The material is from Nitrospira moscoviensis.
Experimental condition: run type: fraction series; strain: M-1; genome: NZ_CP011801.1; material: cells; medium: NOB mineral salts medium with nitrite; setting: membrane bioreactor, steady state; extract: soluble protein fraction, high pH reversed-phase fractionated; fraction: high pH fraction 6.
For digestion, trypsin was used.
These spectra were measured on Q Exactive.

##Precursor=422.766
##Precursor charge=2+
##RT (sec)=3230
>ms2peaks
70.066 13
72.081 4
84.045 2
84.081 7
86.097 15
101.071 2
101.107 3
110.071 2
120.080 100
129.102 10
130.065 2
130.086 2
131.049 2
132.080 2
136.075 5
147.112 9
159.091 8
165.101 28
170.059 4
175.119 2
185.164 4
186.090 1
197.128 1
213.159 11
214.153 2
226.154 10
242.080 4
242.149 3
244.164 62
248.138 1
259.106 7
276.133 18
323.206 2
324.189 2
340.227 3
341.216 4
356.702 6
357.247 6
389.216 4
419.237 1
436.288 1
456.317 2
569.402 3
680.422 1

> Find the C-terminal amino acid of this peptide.
K, lysine.

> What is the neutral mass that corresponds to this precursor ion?
843.517 Da, which is the difference m/z − 1.00728 multiplied by 2.

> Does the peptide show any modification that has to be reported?
Modifications to report: none.

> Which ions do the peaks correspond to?
147.112 → y1 +K
244.164 → y2 +P
357.247 → y3 +I
456.317 → y4 +V
569.402 → y5 +I
276.133 → b2 +FQ
389.216 → b3 +I
129.102 → y1-H2O
130.086 → y1-NH3
226.154 → y2-H2O
259.106 → b2-NH3
248.138 → a2
185.164 → internal IV-CO
213.159 → internal IV
214.153 → internal QI-CO
242.149 → internal QI
341.216 → internal QIV
70.066 → Imm-P
72.081 → Imm-V
84.045 → Imm-Q-NH3
84.081 → Imm-K-NH3
86.097 → Imm-L/I
101.071 → Imm-Q
101.107 → Imm-K
120.080 → Imm-F

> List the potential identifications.
FQIVIPK
Probability: 99%

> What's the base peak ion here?
At m/z 120.080 the ion is Imm-F, which denotes the immonium ion of phenylalanine.